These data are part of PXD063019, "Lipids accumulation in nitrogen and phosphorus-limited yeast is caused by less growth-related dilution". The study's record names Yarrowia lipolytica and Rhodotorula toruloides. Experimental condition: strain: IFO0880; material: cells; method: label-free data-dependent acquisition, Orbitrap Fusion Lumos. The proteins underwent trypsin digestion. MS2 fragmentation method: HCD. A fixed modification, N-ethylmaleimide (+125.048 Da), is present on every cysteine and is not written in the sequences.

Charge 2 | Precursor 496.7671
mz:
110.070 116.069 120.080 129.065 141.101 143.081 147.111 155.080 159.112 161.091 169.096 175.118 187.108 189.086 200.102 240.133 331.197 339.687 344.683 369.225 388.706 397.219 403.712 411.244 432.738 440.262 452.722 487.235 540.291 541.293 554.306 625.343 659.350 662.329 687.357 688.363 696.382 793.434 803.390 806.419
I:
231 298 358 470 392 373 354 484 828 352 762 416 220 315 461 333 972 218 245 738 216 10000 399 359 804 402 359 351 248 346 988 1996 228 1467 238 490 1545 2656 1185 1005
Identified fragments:
y1 +P	116.069
y3 +PR	369.225
y4 +A	440.262
y5 +N	554.306
y6 +A	625.343
y7 +A	696.382
y8 +P	793.434
y8²⁺	397.219
y9²⁺ +A	432.738
b2 +AG	129.065
b3 +A	200.102
y8-NH3²⁺	388.706
int AP-CO	141.101
int AA	143.081
int AP	169.096
int APA	240.133
Proposed peptide: AGAPAANAPRP (confident)
Chemical formula: C42H69N15O13 | Theoretical neutral mass: 991.5199 Da | Precursor error: -0.3 ppm | Share of listed intensity explained: 66% | Bond coverage: 8 of 10 | Precursor neutral mass: 991.520 Da